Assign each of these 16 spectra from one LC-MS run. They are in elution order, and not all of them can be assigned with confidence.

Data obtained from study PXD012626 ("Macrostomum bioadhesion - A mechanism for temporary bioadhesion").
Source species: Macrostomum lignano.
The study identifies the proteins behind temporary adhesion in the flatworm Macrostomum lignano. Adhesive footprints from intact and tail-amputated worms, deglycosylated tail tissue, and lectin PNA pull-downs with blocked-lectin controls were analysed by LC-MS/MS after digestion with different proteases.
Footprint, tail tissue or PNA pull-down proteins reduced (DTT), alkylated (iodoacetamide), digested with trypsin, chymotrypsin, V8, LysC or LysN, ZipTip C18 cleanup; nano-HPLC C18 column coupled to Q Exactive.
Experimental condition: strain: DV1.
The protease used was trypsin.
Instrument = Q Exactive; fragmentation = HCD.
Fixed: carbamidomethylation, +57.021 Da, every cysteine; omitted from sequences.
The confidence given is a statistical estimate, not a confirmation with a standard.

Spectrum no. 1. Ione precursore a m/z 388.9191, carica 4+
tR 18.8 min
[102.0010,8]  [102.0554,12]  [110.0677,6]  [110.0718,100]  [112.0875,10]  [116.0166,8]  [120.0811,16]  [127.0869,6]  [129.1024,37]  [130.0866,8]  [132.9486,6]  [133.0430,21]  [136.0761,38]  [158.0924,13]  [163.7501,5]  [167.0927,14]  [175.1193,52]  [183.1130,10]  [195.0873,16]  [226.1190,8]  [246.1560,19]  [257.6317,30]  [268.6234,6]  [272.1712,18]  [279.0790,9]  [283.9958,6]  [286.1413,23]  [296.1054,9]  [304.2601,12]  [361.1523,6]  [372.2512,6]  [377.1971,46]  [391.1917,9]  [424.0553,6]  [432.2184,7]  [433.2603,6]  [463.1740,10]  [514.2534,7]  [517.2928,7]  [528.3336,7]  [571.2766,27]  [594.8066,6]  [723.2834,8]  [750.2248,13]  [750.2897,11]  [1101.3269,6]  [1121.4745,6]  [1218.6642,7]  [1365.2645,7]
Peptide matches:
* CYRCNEVGHMAR, fairly confident, 90%
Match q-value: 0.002; Precursor neutral mass: 1551.647 Da
Marked peaks:
[102.0010,8](?)  [102.0554,12](immonium E)  [110.0677,6](?)  [110.0718,100](immonium H)  [112.0875,10](immonium R-NH3)  [116.0166,8](?)  [120.0811,16](?)  [127.0869,6](?)  [129.1024,37](?)  [130.0866,8](?)  [132.9486,6](?)  [133.0430,21](a1)  [136.0761,38](immonium Y)  [158.0924,13](y1-NH3)  [163.7501,5](?)  [167.0927,14](GH-CO internal)  [175.1193,52](y1)  [183.1130,10](?)  [195.0873,16](GH internal)  [226.1190,8](?)  [246.1560,19](y2)  [257.6317,30](y4^2)  [268.6234,6](?)  [272.1712,18](?)  [279.0790,9](?)  [283.9958,6](?)  [286.1413,23](y5^2)  [296.1054,9](a2)  [304.2601,12](?)  [361.1523,6](?)  [372.2512,6](?)  [377.1971,46](y3)  [391.1917,9](y7-H2O^2)  [424.0553,6](?)  [432.2184,7](?)  [433.2603,6](?)  [463.1740,10](b3-NH3)  [514.2534,7](y4)  [517.2928,7](?)  [528.3336,7](?)  [571.2766,27](y5)  [594.8066,6](?)  [723.2834,8](?)  [750.2248,13](?)  [750.2897,11](?)  [1101.3269,6](?)  [1121.4745,6](?)  [1218.6642,7](?)  [1365.2645,7](?)

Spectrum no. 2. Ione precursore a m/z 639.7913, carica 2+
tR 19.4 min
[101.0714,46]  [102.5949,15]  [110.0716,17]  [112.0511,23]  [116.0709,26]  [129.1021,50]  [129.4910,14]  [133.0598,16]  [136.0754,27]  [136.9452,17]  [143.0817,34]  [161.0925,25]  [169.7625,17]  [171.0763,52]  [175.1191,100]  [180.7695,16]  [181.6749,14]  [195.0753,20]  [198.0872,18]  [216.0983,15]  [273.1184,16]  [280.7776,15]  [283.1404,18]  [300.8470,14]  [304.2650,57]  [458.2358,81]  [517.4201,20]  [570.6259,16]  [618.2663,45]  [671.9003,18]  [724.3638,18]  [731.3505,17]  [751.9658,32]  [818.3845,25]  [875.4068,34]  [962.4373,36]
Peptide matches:
* STQSGSLCPADR, confident, 99%
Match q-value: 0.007; Precursor neutral mass: 1277.568 Da
Marked peaks:
[101.0714,46](immonium Q)  [102.5949,15](?)  [110.0716,17](?)  [112.0511,23](?)  [116.0709,26](?)  [129.1021,50](?)  [129.4910,14](?)  [133.0598,16](?)  [136.0754,27](?)  [136.9452,17](?)  [143.0817,34](?)  [161.0925,25](a2)  [169.7625,17](?)  [171.0763,52](b2-H2O)  [175.1191,100](y1)  [180.7695,16](?)  [181.6749,14](?)  [195.0753,20](?)  [198.0872,18](QS-H2O internal)  [216.0983,15](QS internal)  [273.1184,16](y2-NH3)  [280.7776,15](?)  [283.1404,18](?)  [300.8470,14](?)  [304.2650,57](?)  [458.2358,81](y4)  [517.4201,20](?)  [570.6259,16](?)  [618.2663,45](y5)  [671.9003,18](?)  [724.3638,18](?)  [731.3505,17](y6)  [751.9658,32](?)  [818.3845,25](y7)  [875.4068,34](y8)  [962.4373,36](y9)

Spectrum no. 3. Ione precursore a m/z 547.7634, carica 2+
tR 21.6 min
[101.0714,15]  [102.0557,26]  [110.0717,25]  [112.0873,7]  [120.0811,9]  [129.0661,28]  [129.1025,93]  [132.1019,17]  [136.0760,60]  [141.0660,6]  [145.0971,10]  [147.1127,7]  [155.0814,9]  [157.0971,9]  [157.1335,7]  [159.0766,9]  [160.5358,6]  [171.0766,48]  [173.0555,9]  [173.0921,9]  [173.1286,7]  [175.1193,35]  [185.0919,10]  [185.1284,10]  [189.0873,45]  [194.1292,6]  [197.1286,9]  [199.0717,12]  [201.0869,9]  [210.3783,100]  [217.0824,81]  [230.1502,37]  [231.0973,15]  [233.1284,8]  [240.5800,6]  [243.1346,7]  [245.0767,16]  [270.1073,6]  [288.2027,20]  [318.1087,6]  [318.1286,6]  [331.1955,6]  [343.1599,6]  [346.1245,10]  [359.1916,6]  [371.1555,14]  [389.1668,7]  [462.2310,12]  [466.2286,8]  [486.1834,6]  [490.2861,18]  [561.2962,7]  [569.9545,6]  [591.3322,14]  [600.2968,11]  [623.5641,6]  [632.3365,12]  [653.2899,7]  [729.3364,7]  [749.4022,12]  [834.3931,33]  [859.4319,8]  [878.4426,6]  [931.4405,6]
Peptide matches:
* TDESATKTEL, fairly confident, 90%
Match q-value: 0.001; Precursor neutral mass: 1093.512 Da
Marked peaks:
[101.0714,15](?)  [102.0557,26](immonium E)  [110.0717,25](?)  [112.0873,7](?)  [120.0811,9](?)  [129.0661,28](?)  [129.1025,93](?)  [132.1019,17](y1)  [136.0760,60](?)  [141.0660,6](?)  [145.0971,10](?)  [147.1127,7](?)  [155.0814,9](?)  [157.0971,9](?)  [157.1335,7](?)  [159.0766,9](?)  [160.5358,6](?)  [171.0766,48](?)  [173.0555,9](?)  [173.0921,9](?)  [173.1286,7](?)  [175.1193,35](?)  [185.0919,10](?)  [185.1284,10](?)  [189.0873,45](a2)  [194.1292,6](?)  [197.1286,9](?)  [199.0717,12](b2-H2O)  [201.0869,9](?)  [210.3783,100](?)  [217.0824,81](b2)  [230.1502,37](?)  [231.0973,15](?)  [233.1284,8](?)  [240.5800,6](?)  [243.1346,7](y2-H2O)  [245.0767,16](?)  [270.1073,6](?)  [288.2027,20](?)  [318.1087,6](?)  [318.1286,6](a3)  [331.1955,6](TKT internal)  [343.1599,6](?)  [346.1245,10](b3)  [359.1916,6](KTE internal)  [371.1555,14](?)  [389.1668,7](ESAT internal)  [462.2310,12](?)  [466.2286,8](?)  [486.1834,6](b5-H2O)  [490.2861,18](y4)  [561.2962,7](?)  [569.9545,6](?)  [591.3322,14](y5)  [600.2968,11](?)  [623.5641,6](?)  [632.3365,12](?)  [653.2899,7](?)  [729.3364,7](?)  [749.4022,12](y7)  [834.3931,33](b8)  [859.4319,8](?)  [878.4426,6](y8)  [931.4405,6](?)

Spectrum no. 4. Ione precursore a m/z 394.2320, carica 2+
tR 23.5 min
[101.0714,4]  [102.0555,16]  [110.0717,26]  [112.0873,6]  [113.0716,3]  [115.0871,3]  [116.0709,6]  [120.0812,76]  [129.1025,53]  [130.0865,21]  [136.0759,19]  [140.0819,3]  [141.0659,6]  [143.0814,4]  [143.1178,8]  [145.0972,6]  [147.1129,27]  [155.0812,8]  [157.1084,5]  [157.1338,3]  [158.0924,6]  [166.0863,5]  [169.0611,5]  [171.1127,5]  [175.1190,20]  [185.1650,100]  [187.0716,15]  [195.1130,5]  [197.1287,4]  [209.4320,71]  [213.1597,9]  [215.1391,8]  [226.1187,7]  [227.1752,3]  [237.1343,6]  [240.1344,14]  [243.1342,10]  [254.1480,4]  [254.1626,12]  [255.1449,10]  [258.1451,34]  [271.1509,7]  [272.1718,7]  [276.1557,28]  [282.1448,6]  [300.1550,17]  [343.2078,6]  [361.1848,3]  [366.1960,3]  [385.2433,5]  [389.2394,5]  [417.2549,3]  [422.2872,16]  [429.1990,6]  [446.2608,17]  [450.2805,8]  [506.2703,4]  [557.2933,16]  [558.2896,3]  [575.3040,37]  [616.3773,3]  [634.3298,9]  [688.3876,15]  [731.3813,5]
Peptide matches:
* VIEGLEK, confident, 98%
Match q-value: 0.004; Precursor neutral mass: 786.449 Da
Marked peaks:
[101.0714,4](?)  [102.0555,16](immonium E)  [110.0717,26](?)  [112.0873,6](?)  [113.0716,3](?)  [115.0871,3](?)  [116.0709,6](?)  [120.0812,76](?)  [129.1025,53](y1-H2O)  [130.0865,21](y1-NH3)  [136.0759,19](?)  [140.0819,3](?)  [141.0659,6](?)  [143.0814,4](?)  [143.1178,8](?)  [145.0972,6](?)  [147.1129,27](y1)  [155.0812,8](?)  [157.1084,5](?)  [157.1338,3](?)  [158.0924,6](?)  [166.0863,5](?)  [169.0611,5](?)  [171.1127,5](?)  [175.1190,20](?)  [185.1650,100](a2)  [187.0716,15](?)  [195.1130,5](?)  [197.1287,4](?)  [209.4320,71](?)  [213.1597,9](b2)  [215.1391,8](?)  [226.1187,7](?)  [227.1752,3](?)  [237.1343,6](?)  [240.1344,14](?)  [243.1342,10](?)  [254.1480,4](?)  [254.1626,12](?)  [255.1449,10](?)  [258.1451,34](y2-H2O)  [271.1509,7](?)  [272.1718,7](?)  [276.1557,28](y2)  [282.1448,6](IEG-H2O internal)  [300.1550,17](IEG internal)  [343.2078,6](?)  [361.1848,3](?)  [366.1960,3](?)  [385.2433,5](?)  [389.2394,5](y3)  [417.2549,3](?)  [422.2872,16](?)  [429.1990,6](EGLE internal)  [446.2608,17](y4)  [450.2805,8](?)  [506.2703,4](?)  [557.2933,16](y5-H2O)  [558.2896,3](?)  [575.3040,37](y5)  [616.3773,3](?)  [634.3298,9](?)  [688.3876,15](y6)  [731.3813,5](?)

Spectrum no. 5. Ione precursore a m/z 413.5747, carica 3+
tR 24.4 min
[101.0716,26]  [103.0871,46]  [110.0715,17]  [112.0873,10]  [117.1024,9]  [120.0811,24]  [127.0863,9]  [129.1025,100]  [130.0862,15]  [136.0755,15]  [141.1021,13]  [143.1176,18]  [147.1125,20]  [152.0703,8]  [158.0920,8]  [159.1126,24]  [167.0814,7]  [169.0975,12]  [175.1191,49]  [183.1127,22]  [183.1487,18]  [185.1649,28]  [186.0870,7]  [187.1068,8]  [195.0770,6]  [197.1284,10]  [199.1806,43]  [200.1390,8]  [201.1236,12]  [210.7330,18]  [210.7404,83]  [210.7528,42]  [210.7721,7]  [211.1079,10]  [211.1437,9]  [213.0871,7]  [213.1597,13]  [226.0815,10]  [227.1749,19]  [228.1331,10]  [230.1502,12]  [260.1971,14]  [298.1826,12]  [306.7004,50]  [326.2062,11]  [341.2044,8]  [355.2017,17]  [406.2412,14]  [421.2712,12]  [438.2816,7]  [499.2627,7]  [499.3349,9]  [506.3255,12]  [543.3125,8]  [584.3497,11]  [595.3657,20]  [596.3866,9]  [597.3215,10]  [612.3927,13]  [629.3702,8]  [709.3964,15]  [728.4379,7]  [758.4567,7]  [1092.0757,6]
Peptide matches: no peptide assigned
Precursor neutral mass: 1237.702 Da

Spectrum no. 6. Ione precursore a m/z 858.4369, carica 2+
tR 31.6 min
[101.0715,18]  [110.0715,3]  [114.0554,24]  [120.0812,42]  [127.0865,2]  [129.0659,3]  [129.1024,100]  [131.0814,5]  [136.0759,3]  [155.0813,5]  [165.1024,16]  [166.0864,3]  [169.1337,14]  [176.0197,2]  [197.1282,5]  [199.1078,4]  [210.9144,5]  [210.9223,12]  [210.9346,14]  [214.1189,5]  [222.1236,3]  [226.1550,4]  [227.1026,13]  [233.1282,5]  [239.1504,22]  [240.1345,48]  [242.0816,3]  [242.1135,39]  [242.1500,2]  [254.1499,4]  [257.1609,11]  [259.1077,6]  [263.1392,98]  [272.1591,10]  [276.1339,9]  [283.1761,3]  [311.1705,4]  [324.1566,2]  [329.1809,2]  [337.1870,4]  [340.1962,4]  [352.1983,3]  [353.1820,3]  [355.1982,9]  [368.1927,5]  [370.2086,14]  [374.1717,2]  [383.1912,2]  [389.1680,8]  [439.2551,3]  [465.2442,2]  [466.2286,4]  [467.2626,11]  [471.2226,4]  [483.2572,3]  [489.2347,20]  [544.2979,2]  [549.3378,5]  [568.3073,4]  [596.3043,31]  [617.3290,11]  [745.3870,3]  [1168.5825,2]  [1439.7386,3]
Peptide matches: no confident match
Precursor neutral mass: 1714.859 Da

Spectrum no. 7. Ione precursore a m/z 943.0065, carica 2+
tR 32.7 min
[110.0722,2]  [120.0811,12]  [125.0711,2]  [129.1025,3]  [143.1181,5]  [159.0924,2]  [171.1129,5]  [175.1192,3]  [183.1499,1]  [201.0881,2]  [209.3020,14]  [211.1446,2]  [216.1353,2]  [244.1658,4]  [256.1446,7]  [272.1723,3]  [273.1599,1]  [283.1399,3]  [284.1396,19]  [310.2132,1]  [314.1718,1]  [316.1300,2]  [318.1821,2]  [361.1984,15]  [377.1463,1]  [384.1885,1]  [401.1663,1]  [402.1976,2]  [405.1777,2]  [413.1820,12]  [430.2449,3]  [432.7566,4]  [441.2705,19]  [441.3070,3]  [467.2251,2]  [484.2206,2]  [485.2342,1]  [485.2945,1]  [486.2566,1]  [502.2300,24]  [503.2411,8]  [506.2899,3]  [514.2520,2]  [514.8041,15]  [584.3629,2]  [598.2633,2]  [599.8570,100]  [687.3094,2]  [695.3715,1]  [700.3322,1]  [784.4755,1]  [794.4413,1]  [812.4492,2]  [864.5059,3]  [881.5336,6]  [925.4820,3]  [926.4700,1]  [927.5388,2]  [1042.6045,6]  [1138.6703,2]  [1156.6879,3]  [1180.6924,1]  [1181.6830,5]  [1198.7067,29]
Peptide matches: no confident match
Precursor neutral mass: 1883.998 Da

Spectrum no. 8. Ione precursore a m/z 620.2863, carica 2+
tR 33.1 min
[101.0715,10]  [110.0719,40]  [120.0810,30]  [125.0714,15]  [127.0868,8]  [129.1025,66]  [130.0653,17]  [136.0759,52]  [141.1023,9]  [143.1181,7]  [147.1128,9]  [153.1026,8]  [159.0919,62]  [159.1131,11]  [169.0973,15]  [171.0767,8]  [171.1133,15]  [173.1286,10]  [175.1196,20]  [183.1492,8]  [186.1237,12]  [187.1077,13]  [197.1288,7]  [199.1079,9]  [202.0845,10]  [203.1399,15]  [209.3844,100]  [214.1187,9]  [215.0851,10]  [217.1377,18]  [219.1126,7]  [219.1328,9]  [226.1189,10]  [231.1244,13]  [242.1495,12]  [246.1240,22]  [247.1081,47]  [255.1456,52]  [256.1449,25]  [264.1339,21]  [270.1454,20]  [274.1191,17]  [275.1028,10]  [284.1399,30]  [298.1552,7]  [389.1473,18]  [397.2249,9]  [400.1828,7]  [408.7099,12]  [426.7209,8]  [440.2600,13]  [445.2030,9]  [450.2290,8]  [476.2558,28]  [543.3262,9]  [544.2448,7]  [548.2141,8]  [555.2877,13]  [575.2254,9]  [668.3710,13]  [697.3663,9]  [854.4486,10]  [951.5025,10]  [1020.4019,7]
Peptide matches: unassigned
Precursor neutral mass: 1238.558 Da

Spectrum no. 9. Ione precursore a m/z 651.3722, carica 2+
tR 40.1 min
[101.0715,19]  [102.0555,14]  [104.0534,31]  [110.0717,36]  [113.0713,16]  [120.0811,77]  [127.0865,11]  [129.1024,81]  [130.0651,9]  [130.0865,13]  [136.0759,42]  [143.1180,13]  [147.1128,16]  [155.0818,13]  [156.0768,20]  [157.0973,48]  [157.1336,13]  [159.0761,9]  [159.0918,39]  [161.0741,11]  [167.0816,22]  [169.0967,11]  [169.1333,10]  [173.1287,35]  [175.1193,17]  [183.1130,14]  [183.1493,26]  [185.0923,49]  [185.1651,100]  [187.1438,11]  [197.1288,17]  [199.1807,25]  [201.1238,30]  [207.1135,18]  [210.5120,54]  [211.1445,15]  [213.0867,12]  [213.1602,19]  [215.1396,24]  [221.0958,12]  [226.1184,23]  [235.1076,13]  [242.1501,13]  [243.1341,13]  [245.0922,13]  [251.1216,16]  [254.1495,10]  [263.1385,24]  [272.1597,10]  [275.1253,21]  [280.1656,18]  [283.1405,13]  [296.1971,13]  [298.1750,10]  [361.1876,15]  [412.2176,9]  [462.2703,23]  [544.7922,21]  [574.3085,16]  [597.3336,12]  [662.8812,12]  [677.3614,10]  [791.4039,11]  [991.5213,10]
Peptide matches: unknown
Precursor neutral mass: 1300.730 Da

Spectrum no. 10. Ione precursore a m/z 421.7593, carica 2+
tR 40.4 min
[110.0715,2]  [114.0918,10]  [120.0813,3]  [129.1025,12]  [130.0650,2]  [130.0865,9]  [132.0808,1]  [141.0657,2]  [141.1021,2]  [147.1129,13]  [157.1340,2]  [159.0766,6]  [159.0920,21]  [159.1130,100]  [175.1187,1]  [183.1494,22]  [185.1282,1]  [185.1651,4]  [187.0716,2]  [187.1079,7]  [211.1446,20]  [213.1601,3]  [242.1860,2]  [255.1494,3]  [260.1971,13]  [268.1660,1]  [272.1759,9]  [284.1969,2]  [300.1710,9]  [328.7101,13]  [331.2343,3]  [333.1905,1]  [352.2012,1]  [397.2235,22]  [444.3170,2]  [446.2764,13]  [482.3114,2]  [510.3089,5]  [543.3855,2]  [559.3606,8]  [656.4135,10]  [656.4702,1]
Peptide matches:
* SVPLWLK, fairly confident, 90%
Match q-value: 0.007; Organism: Macrostomum lignano; Precursor neutral mass: 841.504 Da
Marked peaks:
[110.0715,2](?)  [114.0918,10](?)  [120.0813,3](?)  [129.1025,12](y1-H2O)  [130.0650,2](?)  [130.0865,9](y1-NH3)  [132.0808,1](?)  [141.0657,2](?)  [141.1021,2](?)  [147.1129,13](y1)  [157.1340,2](?)  [159.0766,6](?)  [159.0920,21](immonium W)  [159.1130,100](a2)  [175.1187,1](?)  [183.1494,22](PL-CO internal)  [185.1282,1](?)  [185.1651,4](?)  [187.0716,2](?)  [187.1079,7](b2)  [211.1446,20](PL internal)  [213.1601,3](?)  [242.1860,2](y2-H2O)  [255.1494,3](?)  [260.1971,13](y2)  [268.1660,1](?)  [272.1759,9](LW-CO internal)  [284.1969,2](?)  [300.1710,9](LW internal)  [328.7101,13](y5^2)  [331.2343,3](?)  [333.1905,1](?)  [352.2012,1](?)  [397.2235,22](PLW internal)  [444.3170,2](?)  [446.2764,13](y3)  [482.3114,2](?)  [510.3089,5](PLWL internal)  [543.3855,2](?)  [559.3606,8](y4)  [656.4135,10](y5)  [656.4702,1](?)
Likely also present: DALVLALK, 2+, precursor 421.77. Ions: b2 at 187.0716; y3 at 331.2343; y4 at 444.3170; y5 at 543.3855; y6 at 656.4702

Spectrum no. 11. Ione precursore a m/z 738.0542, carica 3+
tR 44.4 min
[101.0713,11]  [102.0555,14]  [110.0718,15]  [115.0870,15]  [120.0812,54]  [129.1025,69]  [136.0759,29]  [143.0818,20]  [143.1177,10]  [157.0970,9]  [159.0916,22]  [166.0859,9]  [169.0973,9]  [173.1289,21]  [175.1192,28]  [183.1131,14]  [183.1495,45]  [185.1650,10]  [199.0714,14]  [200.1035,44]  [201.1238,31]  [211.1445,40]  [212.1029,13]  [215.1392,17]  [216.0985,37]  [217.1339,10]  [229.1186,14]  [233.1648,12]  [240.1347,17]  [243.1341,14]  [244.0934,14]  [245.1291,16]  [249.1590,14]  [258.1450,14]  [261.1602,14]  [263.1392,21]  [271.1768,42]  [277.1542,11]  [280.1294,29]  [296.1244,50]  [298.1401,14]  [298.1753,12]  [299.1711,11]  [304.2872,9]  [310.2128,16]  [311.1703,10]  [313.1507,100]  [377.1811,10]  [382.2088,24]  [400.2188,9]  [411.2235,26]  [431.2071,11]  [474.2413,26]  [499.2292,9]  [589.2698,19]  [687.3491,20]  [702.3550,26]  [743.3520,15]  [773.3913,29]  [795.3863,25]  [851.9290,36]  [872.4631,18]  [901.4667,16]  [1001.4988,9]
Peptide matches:
* KKLEQDINELEVALDNANR, fairly confident, 90%
Precursor neutral mass: 2211.141 Da
Marked peaks:
[101.0713,11](immonium Q)  [102.0555,14](immonium E)  [110.0718,15](?)  [115.0870,15](?)  [120.0812,54](?)  [129.1025,69](b2^2)  [136.0759,29](?)  [143.0818,20](?)  [143.1177,10](?)  [157.0970,9](?)  [159.0916,22](?)  [166.0859,9](?)  [169.0973,9](?)  [173.1289,21](?)  [175.1192,28](y1)  [183.1131,14](?)  [183.1495,45](?)  [185.1650,10](?)  [199.0714,14](?)  [200.1035,44](?)  [201.1238,31](?)  [211.1445,40](?)  [212.1029,13](?)  [215.1392,17](?)  [216.0985,37](?)  [217.1339,10](?)  [229.1186,14](?)  [233.1648,12](?)  [240.1347,17](?)  [243.1341,14](?)  [244.0934,14](?)  [245.1291,16](?)  [249.1590,14](?)  [258.1450,14](?)  [261.1602,14](?)  [263.1392,21](?)  [271.1768,42](?)  [277.1542,11](?)  [280.1294,29](?)  [296.1244,50](?)  [298.1401,14](?)  [298.1753,12](?)  [299.1711,11](?)  [304.2872,9](?)  [310.2128,16](?)  [311.1703,10](?)  [313.1507,100](?)  [377.1811,10](?)  [382.2088,24](?)  [400.2188,9](?)  [411.2235,26](?)  [431.2071,11](?)  [474.2413,26](y4)  [499.2292,9](?)  [589.2698,19](y5)  [687.3491,20](?)  [702.3550,26](y6)  [743.3520,15](?)  [773.3913,29](y7)  [795.3863,25](?)  [851.9290,36](?)  [872.4631,18](y8)  [901.4667,16](?)  [1001.4988,9](y9)

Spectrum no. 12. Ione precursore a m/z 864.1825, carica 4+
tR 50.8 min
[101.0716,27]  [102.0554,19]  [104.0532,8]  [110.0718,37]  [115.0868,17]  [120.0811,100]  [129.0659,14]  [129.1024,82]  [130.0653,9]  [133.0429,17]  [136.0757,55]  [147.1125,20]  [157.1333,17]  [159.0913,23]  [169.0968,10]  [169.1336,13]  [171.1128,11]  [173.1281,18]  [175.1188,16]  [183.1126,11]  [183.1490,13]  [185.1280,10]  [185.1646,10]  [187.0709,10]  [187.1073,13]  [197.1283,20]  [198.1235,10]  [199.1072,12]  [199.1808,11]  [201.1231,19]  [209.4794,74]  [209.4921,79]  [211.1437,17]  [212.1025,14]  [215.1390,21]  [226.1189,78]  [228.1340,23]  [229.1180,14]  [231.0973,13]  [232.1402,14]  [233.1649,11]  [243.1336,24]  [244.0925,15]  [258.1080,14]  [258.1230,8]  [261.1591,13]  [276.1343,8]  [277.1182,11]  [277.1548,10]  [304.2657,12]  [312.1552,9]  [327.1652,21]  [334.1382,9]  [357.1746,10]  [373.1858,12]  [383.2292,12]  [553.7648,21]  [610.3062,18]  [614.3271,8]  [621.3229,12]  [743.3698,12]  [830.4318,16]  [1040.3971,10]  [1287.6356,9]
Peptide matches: no confident match
Precursor neutral mass: 3452.701 Da

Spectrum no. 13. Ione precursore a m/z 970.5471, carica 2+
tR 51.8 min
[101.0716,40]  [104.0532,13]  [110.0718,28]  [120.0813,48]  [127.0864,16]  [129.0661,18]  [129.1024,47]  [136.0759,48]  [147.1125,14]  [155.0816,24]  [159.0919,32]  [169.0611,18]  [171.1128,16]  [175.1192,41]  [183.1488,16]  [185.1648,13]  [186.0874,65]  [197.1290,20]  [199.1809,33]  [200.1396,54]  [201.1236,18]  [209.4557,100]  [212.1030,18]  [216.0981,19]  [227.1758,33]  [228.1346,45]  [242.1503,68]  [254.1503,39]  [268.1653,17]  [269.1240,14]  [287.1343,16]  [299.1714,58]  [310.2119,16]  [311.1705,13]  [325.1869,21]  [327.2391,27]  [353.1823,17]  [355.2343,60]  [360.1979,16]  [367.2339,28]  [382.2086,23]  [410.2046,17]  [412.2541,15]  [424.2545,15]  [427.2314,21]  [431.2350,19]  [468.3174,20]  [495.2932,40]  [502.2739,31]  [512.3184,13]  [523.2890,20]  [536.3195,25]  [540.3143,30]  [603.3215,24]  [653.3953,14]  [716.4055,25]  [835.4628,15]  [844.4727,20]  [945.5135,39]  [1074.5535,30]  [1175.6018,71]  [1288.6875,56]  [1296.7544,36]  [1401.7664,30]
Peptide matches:
* LLQSAMPELLANIDKGVK, leaning, 75%
Precursor neutral mass: 1939.080 Da
Marked peaks:
[101.0716,40](immonium Q)  [104.0532,13](immonium M)  [110.0718,28](?)  [120.0813,48](?)  [127.0864,16](?)  [129.0661,18](?)  [129.1024,47](y1-H2O)  [136.0759,48](?)  [147.1125,14](y1)  [155.0816,24](?)  [159.0919,32](?)  [169.0611,18](?)  [171.1128,16](?)  [175.1192,41](?)  [183.1488,16](?)  [185.1648,13](?)  [186.0874,65](?)  [197.1290,20](?)  [199.1809,33](a2)  [200.1396,54](?)  [201.1236,18](?)  [209.4557,100](?)  [212.1030,18](?)  [216.0981,19](?)  [227.1758,33](b2)  [228.1346,45](?)  [242.1503,68](?)  [254.1503,39](?)  [268.1653,17](?)  [269.1240,14](?)  [287.1343,16](?)  [299.1714,58](?)  [310.2119,16](?)  [311.1705,13](?)  [325.1869,21](?)  [327.2391,27](a3)  [353.1823,17](?)  [355.2343,60](b3)  [360.1979,16](?)  [367.2339,28](?)  [382.2086,23](?)  [410.2046,17](?)  [412.2541,15](?)  [424.2545,15](b4-H2O)  [427.2314,21](?)  [431.2350,19](?)  [468.3174,20](?)  [495.2932,40](b5-H2O)  [502.2739,31](?)  [512.3184,13](?)  [523.2890,20](?)  [536.3195,25](?)  [540.3143,30](?)  [603.3215,24](?)  [653.3953,14](?)  [716.4055,25](?)  [835.4628,15](?)  [844.4727,20](?)  [945.5135,39](?)  [1074.5535,30](?)  [1175.6018,71](?)  [1288.6875,56](?)  [1296.7544,36](y12)  [1401.7664,30](?)
Likely also present: GQIGALLLTETQLTAANAR, 2+, precursor 971.04. Ions: y1 at 175.1192; b2 at 186.0874; b3 at 299.1714; y3 at 360.1979; b5 at 427.2314; y4 at 431.2350; y5 at 502.2739; b6 at 540.3143; y6 at 603.3215; b7 at 653.3953; y7 at 716.4055; y9 at 945.5135; y10 at 1074.5535; y11 at 1175.6018; y12 at 1288.6875; y13 at 1401.7664

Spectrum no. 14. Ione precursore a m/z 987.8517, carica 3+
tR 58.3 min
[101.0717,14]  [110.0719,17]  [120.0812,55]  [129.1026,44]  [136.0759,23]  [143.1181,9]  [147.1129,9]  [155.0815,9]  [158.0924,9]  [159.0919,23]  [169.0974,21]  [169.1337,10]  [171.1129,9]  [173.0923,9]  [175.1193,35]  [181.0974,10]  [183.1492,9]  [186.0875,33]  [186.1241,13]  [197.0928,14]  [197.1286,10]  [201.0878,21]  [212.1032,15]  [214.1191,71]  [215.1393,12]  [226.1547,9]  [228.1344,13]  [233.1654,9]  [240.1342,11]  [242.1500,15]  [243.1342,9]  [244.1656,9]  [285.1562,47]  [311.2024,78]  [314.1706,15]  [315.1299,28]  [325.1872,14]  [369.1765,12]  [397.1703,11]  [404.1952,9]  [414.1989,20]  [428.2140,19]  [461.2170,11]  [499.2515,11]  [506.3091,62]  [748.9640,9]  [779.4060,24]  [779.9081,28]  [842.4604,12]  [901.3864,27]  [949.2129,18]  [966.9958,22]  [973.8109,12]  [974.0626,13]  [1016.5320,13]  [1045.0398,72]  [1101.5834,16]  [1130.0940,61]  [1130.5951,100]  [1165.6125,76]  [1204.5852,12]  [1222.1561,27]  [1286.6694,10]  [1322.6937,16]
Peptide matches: no confident match
Precursor neutral mass: 2960.533 Da

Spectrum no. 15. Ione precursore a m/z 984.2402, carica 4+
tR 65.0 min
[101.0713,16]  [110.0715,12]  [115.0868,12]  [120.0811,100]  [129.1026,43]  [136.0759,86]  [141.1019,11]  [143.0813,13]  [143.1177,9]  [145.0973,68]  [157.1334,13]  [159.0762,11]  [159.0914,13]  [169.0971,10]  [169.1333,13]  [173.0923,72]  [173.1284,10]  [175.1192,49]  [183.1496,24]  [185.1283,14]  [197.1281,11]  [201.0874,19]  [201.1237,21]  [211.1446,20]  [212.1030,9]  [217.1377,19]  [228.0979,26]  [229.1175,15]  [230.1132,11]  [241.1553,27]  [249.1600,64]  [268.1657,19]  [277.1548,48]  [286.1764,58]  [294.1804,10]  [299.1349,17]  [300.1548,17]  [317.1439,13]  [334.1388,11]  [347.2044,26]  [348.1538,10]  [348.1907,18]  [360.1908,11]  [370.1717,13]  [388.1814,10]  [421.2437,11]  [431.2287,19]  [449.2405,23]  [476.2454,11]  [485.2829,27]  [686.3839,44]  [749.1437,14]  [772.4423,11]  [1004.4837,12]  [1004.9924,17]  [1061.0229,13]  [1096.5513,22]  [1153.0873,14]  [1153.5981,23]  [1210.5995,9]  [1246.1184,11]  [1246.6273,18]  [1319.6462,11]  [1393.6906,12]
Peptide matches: unassigned
Precursor neutral mass: 3932.932 Da

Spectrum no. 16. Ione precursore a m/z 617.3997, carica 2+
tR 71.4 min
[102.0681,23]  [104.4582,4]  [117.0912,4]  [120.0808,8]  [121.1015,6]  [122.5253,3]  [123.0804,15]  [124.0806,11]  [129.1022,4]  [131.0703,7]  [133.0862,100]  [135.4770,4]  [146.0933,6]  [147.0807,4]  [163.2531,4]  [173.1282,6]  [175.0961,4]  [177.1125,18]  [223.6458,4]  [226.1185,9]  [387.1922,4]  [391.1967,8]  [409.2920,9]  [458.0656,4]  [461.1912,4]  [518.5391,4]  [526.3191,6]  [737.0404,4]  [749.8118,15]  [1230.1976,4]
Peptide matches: unidentified
Precursor neutral mass: 1232.785 Da